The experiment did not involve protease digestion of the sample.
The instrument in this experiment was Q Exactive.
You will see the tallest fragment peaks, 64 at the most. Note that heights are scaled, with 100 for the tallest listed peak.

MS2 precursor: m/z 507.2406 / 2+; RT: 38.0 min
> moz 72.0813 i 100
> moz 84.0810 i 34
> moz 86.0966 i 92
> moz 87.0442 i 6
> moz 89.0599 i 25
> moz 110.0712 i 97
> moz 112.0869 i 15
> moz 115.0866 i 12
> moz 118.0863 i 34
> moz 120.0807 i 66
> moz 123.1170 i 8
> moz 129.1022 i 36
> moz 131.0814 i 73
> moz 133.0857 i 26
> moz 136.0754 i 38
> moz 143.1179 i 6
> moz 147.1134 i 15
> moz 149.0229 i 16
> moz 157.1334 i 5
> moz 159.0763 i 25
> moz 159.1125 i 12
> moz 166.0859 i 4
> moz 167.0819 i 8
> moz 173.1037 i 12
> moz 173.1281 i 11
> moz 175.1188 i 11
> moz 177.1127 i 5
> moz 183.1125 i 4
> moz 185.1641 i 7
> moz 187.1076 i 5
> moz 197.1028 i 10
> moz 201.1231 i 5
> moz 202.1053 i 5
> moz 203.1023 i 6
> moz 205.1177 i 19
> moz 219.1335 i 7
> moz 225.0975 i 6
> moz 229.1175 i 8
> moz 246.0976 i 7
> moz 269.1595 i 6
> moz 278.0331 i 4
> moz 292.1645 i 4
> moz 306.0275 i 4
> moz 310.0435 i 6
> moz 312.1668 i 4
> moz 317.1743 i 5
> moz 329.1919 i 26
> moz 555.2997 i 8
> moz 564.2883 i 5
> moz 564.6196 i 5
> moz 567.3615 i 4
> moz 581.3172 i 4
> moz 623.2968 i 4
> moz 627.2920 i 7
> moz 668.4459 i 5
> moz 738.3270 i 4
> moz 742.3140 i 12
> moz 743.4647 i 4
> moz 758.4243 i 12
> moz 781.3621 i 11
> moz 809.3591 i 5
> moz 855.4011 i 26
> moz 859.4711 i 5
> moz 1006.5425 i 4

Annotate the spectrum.
y1 at 118.09, y2 at 205.12, y5 at 627.29, y6 at 742.31, y7 at 855.40, b2 at 159.08, b7 at 809.36, y2-H2O at 187.11, a2 at 131.08, a7 at 781.36, LD-CO internal at 201.12, LD internal at 229.12, imm. V at 72.08, imm. L/I at 86.10, imm. R-NH3 at 112.09, imm. Y at 136.08

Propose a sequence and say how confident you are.
SALDRCYSV
Posterior probability: 99%
Also possible: none